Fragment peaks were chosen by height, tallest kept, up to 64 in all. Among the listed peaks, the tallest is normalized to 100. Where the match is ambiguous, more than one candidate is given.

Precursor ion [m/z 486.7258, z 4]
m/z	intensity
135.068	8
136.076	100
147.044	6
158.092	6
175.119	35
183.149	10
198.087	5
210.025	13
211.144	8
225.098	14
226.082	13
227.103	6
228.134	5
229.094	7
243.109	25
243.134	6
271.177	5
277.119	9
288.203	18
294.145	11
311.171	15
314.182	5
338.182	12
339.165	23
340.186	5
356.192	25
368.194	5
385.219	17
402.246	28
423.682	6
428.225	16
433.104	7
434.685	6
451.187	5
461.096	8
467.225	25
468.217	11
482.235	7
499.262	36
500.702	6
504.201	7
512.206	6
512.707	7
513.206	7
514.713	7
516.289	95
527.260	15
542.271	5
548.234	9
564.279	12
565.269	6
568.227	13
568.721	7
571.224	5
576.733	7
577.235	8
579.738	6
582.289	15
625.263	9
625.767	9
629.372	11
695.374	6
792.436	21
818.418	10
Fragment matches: 136.08 is Y immonium | 158.09 is y1-17 | 175.12 is y1 | 183.15 is internal PL-28 | 211.14 is internal PL | 225.10 is b2-18 | 226.08 is b2-17 | 227.10 is internal EP | 228.13 is internal NL | 229.09 is internal NN | 243.11 is b2 | 243.13 is internal LE | 271.18 is y2-17 | 288.20 is y2 | 338.18 is b3-18 | 339.17 is b3-17 | 340.19 is internal LEP | 356.19 is b3 | 385.22 is y3-17 | 402.25 is y3 | 467.23 is b4-18 | 499.26 is y4-17 | 516.29 is y4 | 564.28 is b5-18 | 582.29 is b5 | 625.26 is y9^2 | 625.77 is y9^2 iso1 | 629.37 is y5 | 695.37 is b6 | 792.44 is y6
Possible peptides:
- QNLEPLFEQYINNLR with an iron(III) ion in place of three protons (+52.911 Da); the site is not settled 90%
Measured neutral mass: 1942.874 Da

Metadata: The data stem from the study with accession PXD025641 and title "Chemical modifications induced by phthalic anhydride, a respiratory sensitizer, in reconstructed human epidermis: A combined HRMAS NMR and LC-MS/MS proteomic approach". Species sampled: Homo sapiens. Experimental condition: material: reconstructed human epidermis. The protein sample was treated with trypsin for digestion. MS/MS acquired on Q Exactive HF.